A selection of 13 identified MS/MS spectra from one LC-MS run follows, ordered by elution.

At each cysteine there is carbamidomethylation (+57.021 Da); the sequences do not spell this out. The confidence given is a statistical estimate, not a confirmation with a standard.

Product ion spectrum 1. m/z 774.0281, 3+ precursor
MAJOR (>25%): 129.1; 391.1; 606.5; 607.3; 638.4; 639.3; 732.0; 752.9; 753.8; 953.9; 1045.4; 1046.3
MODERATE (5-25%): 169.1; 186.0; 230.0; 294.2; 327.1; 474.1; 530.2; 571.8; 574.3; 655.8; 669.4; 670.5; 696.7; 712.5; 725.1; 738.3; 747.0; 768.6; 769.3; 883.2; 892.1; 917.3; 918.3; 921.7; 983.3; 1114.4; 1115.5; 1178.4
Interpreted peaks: 294.2 [y2 +M[+15.9949]K], 391.1 [y3 +P], 327.1 [y5 2+ +DM[+15.9949]], 883.2 [y7 +ET], 1178.4 [y10 +PVV], 638.4 [y11 2+ +P], 953.9 [y16 2+], 712.5 [y18 3+ +TK], 186.0 [b2 +AN], 530.2 [b5 +TKD], 917.3 [b8 +EEE], 1045.4 [b9 +K], 571.8 [b10 2+ +P], 892.1 [b16 2+], 129.1 [y1-H2O], 169.1 [b2-NH3]
Proposed peptide: ANTKDEEEKPPVVETDM[+15.9949]PM[+15.9949]K, 99%

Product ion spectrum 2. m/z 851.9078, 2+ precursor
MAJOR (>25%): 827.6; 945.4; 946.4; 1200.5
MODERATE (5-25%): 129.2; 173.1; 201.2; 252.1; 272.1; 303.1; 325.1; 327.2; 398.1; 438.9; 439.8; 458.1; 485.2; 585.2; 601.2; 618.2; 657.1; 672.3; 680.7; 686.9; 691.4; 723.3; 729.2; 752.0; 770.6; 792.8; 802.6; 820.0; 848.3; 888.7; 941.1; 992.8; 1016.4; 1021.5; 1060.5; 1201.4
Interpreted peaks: 848.3 [y9], 945.4 [y10 +P], 1016.4 [y11 +A], 1200.5 [y13 +PS], 601.2 [y13 2+], 680.7 [y14 2+ +C], 752.0 [y16 2+ +AA], 272.1 [b3 +TVA], 303.1 [y3-H2O], 325.1 [b4-H2O], 485.2 [b5-H2O], 173.1 [a2], 946.4 [y10 isotope], 1201.4 [y13 isotope]
Proposed peptide: TVAACPSAPPSANASSSK, 90%

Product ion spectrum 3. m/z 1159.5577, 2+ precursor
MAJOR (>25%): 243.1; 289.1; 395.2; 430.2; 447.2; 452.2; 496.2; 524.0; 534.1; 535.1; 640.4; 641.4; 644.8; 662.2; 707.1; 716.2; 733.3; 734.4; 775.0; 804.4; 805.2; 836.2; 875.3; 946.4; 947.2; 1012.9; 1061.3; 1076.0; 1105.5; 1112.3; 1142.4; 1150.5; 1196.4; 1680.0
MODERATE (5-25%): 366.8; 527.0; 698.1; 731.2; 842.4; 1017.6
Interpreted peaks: 289.1 [y2 +NR], 447.2 [y4 +SA], 534.1 [y5 +S], 662.2 [y6 +Q], 733.3 [y7 +A], 804.4 [y8 +A], 875.3 [y9 +A], 946.4 [y10 +A], 1017.6 [y11 +A], 640.4 [b7], 716.2 [y7-NH3], 395.2 [b5-H2O], 1150.5 [parent-H2O 2+], 535.1 [y5 isotope], 641.4 [b7 isotope], 734.4 [y7 isotope], 947.2 [y10 isotope]
Proposed peptide: LAGGNQVGGGGSTSASAAAAAQSSANR, 90%

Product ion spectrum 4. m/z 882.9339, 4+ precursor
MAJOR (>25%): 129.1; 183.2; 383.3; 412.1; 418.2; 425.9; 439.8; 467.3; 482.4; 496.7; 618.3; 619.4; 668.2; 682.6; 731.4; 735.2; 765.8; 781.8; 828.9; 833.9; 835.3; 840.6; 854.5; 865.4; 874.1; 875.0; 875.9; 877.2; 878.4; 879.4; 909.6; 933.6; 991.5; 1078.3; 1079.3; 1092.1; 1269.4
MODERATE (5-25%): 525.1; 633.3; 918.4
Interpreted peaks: 418.2 [y4], 618.3 [y6 +SL], 731.4 [y7 +I], 1269.4 [y25 2+], 482.4 [b5], 668.2 [b7 +GE], 383.3 [b8 2+ +P], 439.8 [b9 2+ +L], 991.5 [b10 +I], 496.7 [b10 2+], 525.1 [b11 2+ +G], 865.4 [b18 2+], 828.9 [b25 3+], 129.1 [b2 2+ or y1-H2O], 933.6 [b19 2+ or b28 3+], 619.4 [y6 isotope]
Proposed peptide: KKPGAGEPLIGGGTSSYQHDEGSDDENAISLSAIK, 90%

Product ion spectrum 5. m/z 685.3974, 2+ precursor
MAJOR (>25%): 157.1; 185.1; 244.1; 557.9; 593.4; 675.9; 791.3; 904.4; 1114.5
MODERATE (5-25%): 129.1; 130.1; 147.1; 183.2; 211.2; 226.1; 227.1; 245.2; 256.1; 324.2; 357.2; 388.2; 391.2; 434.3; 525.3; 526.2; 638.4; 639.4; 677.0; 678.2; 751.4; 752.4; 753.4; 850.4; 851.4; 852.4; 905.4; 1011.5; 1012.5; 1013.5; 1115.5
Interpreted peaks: 147.1 [y1 +K], 434.3 [y3 +MR], 678.2 [y5 +ED], 791.3 [y6 +L], 904.4 [y7 +L], 1114.5 [y9 +PI], 557.9 [y9 2+], 593.4 [y10 2+ +A], 185.1 [b2 +AI], 256.1 [b3 +A], 129.1 [y1-H2O], 157.1 [a2], 675.9 [parent-H2O 2+], 905.4 [y7 isotope], 1115.5 [y9 isotope]
Proposed peptide: AIAPILLEDMRK, 99%

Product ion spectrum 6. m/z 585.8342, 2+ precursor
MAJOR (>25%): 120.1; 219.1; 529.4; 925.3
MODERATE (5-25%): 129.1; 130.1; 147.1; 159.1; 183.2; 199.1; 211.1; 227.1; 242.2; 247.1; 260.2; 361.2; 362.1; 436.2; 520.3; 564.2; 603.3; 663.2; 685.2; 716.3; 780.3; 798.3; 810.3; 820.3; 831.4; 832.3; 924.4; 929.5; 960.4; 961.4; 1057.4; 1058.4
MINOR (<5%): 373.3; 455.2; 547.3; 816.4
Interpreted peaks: 147.1 [y1 +K], 260.2 [y2 +I], 373.3 [y3 +I], 603.3 [y5 +TE], 716.3 [y6 +L], 831.4 [y7 +D], 960.4 [y8 +E], 1057.4 [y9 +P], 529.4 [y9 2+], 211.1 [b2 +LP], 455.2 [b4 +ED], 798.3 [b7 +LTE], 242.2 [y2-H2O], 520.3 [y9-H2O 2+], 780.3 [b7-H2O], 183.2 [a2], 832.3 [y7 isotope], 961.4 [y8 isotope], 1058.4 [y9 isotope]
Proposed peptide: LPEDLTEIIK, 99%

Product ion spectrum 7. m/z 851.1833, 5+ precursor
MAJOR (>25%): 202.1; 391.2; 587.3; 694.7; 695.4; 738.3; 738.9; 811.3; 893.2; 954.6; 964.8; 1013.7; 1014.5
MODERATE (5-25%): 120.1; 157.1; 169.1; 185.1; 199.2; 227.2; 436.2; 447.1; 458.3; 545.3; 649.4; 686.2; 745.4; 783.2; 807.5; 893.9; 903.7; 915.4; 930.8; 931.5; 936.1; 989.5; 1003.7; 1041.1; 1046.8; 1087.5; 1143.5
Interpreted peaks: 436.2 [y4], 649.4 [y11 2+], 783.2 [y19 3+], 893.2 [y22 3+ +AQM], 930.8 [y23 3+ +I], 954.6 [y24 3+ +A], 1003.7 [y25 3+ +F], 1046.8 [y26 3+ +E], 202.1 [b2 +SN], 811.3 [b21 3+], 157.1 [y1-H2O], 738.3 [y7-NH3], 1143.5 [y10-NH3], 185.1 [b2-NH3], 1087.5 [a10], 120.1 [immonium F]
Proposed peptide: SNPVDEKTEDEFAIAQMHEFLEEHKHEFEGFDSSSR, 90%

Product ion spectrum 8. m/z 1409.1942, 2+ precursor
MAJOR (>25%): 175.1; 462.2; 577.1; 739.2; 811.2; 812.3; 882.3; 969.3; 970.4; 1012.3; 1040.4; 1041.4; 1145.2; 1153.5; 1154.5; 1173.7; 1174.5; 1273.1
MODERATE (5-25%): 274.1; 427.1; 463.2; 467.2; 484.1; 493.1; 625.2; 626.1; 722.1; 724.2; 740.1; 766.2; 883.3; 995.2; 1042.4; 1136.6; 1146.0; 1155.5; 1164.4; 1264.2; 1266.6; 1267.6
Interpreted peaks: 175.1 [y1 +R], 462.2 [y4 +STV], 577.1 [y5 +D], 724.2 [y6 +F], 811.2 [y7 +S], 882.3 [y8 +A], 969.3 [y9 +S], 1040.4 [y10 +A], 1153.5 [y11 +L], 1266.6 [y12 +I], 1145.2 [y22 2+], 1173.7 [y23 2+ +G], 1273.1 [y25 2+ +PT], 1012.3 [b10], 766.2 [b8-H2O], 995.2 [b10-NH3], 274.1 [y2 or b2], 463.2 [y4 isotope], 812.3 [y7 isotope], 883.3 [y8 isotope], 970.4 [y9 isotope], 1041.4 [y10 isotope], 1154.5 [y11 isotope]
Proposed peptide: WSPTGPGTNNPNTNLILASASFDSTVR, 99%

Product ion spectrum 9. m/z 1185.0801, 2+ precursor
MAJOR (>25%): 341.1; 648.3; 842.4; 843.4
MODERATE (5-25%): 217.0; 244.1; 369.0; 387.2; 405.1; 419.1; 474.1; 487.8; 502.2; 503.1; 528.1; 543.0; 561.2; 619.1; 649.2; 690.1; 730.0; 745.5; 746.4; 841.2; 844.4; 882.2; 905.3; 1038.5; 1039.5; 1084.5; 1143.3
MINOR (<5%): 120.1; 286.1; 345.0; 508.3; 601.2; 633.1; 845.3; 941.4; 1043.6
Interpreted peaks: 244.1 [y2 +PK], 341.1 [y3 +P], 648.3 [y6 +PPI], 745.5 [y7 +P], 842.4 [y8 +P], 941.4 [y9 +V], 1038.5 [y10 +P], 217.0 [b2 +ES], 405.1 [b4 +ST], 841.2 [b8], 286.1 [b3-H2O], 387.2 [b4-H2O], 474.1 [b5-H2O], 561.2 [b6-H2O], 120.1 [immonium F], 649.2 [y6 isotope], 746.4 [y7 isotope], 843.4 [y8 isotope]
Proposed peptide: ESSTSSFDVEDFPVPPPPIPPK, 90%

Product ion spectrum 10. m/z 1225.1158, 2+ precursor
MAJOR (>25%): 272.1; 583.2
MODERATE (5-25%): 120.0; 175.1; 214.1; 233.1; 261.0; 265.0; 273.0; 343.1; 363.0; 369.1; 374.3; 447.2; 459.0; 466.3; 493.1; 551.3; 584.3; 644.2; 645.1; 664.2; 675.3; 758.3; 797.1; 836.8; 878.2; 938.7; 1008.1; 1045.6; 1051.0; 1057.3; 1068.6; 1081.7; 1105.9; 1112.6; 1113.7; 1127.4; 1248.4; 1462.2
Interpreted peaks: 175.1 [y1 +R], 272.1 [y2 +P], 583.2 [y5 +PVD], 797.1 [y7 +TI], 261.0 [b2 +FL], 374.3 [b3 +L], 1081.7 [b9], 369.1 [y3-H2O], 233.1 [a2], 493.1 [a4], 584.3 [y5 isotope]
Proposed peptide: FLLFGEPYNPNTMQTIPVDPR, 90%

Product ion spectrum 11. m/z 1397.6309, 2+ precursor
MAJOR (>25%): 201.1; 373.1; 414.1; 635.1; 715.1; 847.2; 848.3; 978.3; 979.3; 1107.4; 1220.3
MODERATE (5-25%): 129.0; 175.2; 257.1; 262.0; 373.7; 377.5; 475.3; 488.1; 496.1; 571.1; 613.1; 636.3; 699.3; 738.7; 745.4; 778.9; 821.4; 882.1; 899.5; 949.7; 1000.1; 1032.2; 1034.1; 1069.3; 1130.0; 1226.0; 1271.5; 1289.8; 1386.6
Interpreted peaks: 175.2 [y1 +R], 373.1 [y3 +PT], 488.1 [y4 +D], 635.1 [y5 +F], 847.2 [y7 +PD], 978.3 [y8 +M], 1107.4 [y9 +E], 201.1 [b2 +TV], 848.3 [y7 isotope]
Proposed peptide: TVISEDQEFVNVYYEMPDFDPTR, 90%

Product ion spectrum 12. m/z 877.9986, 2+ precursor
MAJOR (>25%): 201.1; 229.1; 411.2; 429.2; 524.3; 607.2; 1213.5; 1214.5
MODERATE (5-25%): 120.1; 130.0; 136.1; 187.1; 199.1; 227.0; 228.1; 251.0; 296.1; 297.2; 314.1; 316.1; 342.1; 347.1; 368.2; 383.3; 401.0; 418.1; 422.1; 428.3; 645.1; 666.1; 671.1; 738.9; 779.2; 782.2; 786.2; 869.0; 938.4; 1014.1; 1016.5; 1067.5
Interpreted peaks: 347.1 [y3 +AEK], 418.1 [y4 +A], 1213.5 [y12], 607.2 [y12 2+], 229.1 [b2 +DL], 342.1 [b3 +L], 429.2 [b4 +S], 130.0 [y1-NH3], 411.2 [b4-H2O], 524.3 [b5-H2O], 779.2 [b8-H2O], 201.1 [a2], 314.1 [a3], 401.0 [a4 or y4-NH3], 869.0 [parent-H2O 2+], 1214.5 [y12 isotope]
Proposed peptide: DLLSLPTGNSLLLAAEK, 90%

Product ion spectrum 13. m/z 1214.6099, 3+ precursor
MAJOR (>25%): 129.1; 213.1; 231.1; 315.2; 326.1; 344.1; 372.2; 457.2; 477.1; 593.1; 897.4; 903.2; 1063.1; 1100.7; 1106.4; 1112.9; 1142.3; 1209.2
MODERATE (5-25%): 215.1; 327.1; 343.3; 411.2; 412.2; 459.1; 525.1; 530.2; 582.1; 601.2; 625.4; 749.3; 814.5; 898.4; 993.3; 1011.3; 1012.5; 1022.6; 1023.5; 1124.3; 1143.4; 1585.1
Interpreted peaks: 315.2 [y3 +PAK], 372.2 [y4 +G], 897.4 [y9], 1011.3 [y10 +N], 749.3 [y14 2+], 231.1 [b2 +ET], 344.1 [b3 +I], 457.2 [b4 +I], 213.1 [b2-H2O], 326.1 [b3-H2O], 1142.3 [b30 3+ or y11], 898.4 [y9 isotope]
Proposed peptide: ETIIPDLYKDLLDEEDIEKNIMNPAEEVGPAK, 90%

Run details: Species listed for the study: Drosophila melanogaster and Homo sapiens. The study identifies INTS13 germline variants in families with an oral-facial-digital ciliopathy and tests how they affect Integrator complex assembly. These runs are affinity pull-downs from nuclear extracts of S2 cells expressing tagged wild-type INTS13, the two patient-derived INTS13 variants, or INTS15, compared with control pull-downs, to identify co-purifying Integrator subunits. The digestion used trypsin. These spectra were measured on Orbitrap Fusion. Fragment masses are of low resolution, good to about 0.5 m/z.